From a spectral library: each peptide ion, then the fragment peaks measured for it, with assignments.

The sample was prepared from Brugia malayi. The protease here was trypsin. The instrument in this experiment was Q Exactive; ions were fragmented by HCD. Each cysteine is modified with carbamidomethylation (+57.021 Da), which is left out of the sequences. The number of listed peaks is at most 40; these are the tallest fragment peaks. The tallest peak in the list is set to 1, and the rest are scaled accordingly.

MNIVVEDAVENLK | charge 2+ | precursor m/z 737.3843
104.053	0.38 (M immonium)
120.081	0.09
129.102	0.09 (y1-H2O)
130.086	0.07 (y1-NH3)
136.075	0.08
147.112	0.08 (y1)
171.149	0.06
173.128	0.13
185.164	0.06 (int(IV-CO))
200.139	0.13 (int(NI-CO))
201.069	0.20
201.123	0.08 (int(VE-CO))
213.159	0.05 (int(IV))
218.095	0.05 (a2)
226.082	0.05 (int(EN-H2O))
228.134	0.08 (int(NI))
229.064	0.17 (b2-NH3)
229.118	0.09 (int(VE))
244.092	0.05 (int(EN))
245.076	0.06 (int(ED))
246.090	1.00 (b2)
260.196	0.06 (y2)
286.138	0.04 (int(DAV))
314.152	0.07
316.113	0.07 (int(EDA))
327.201	0.05 (int(NIV))
344.144	0.08 (int(VED))
359.174	0.37 (b3)
374.238	0.09 (y3)
413.221	0.07
415.181	0.09 (int(VEDA))
458.241	0.09 (b4)
503.282	0.10 (y4)
602.350	0.05 (y5)
673.385	0.06 (y6)
788.411	0.09 (y7)
917.456	0.20 (y8)
1016.525	0.32 (y9)
1115.592	0.23 (y10)
1228.676	0.06 (y11)
Est. probability: 99%

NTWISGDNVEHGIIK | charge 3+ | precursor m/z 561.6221
101.071	0.09
110.071	0.37 (H immonium)
120.081	0.11
126.055	0.14
129.066	0.22
129.102	0.23 (y1-H2O)
130.065	0.24
130.086	0.21 (y1-NH3)
132.081	0.22
136.076	0.24
143.081	0.25
147.113	0.27 (y1)
159.091	1.00 (W immonium)
170.060	0.12
171.076	0.22
173.128	0.39 (int(IS-CO))
187.086	0.15
188.103	0.34 (a2)
195.087	0.16 (int(HG))
198.087	0.10 (b2-H2O)
200.143	0.09
201.123	0.15 (int(IS))
216.097	0.24 (b2)
225.102	0.11
249.098	0.10 (int(EH-H2O))
255.149	0.19
260.197	0.11 (y2)
267.108	0.12 (int(EH))
272.175	0.28
308.171	0.12 (int(HGI))
324.129	0.13 (int(EHG))
384.166	0.11 (b3-H2O)
430.301	0.11 (y4)
555.949	0.14 (precursor-NH3+++)
567.360	0.13 (y5)
584.800	0.30 (y11++)
641.342	0.21 (y12++)
696.402	0.14 (y6)
734.381	0.17 (y13++)
1168.594	0.15 (y11)
Est. probability: 99%

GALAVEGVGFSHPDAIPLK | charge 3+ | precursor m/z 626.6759
101.071	0.12 (a2)
110.072	0.27 (H immonium)
120.081	1.00 (F immonium)
129.066	0.09 (b2)
129.103	0.38 (y1-H2O)
130.086	0.27 (y1-NH3)
136.076	0.17
143.118	0.19 (int(AV-CO))
147.113	0.36 (y1)
157.134	0.13 (int(AL-CO))
171.113	0.11 (int(AV))
183.113	0.10
183.149	0.27 (int(IP-CO))
185.129	0.17 (int(AL))
187.071	0.09 (int(EG))
197.129	0.17
199.181	0.09
201.123	0.14 (int(VE-CO))
211.144	0.12 (int(IP))
213.087	0.13 (int(PD))
228.135	0.08
229.118	0.12 (int(VE))
233.165	0.42
242.150	0.57 (b3)
260.197	0.14 (y2)
261.160	0.19
284.124	0.19 (int(PDA))
285.192	0.10 (a4)
286.140	0.09 (int(VEG))
313.187	0.28 (b4)
357.250	0.53 (y3)
591.321	0.11 (y11++)
669.365	0.20 (y13++)
733.885	0.22 (y14++)
753.450	0.17 (y7)
783.422	0.19 (y15++)
783.922	0.20 (y15++ M+1)
818.939	0.16 (y16++)
819.440	0.18 (y16++ M+1)
992.564	0.21
Est. probability: 99%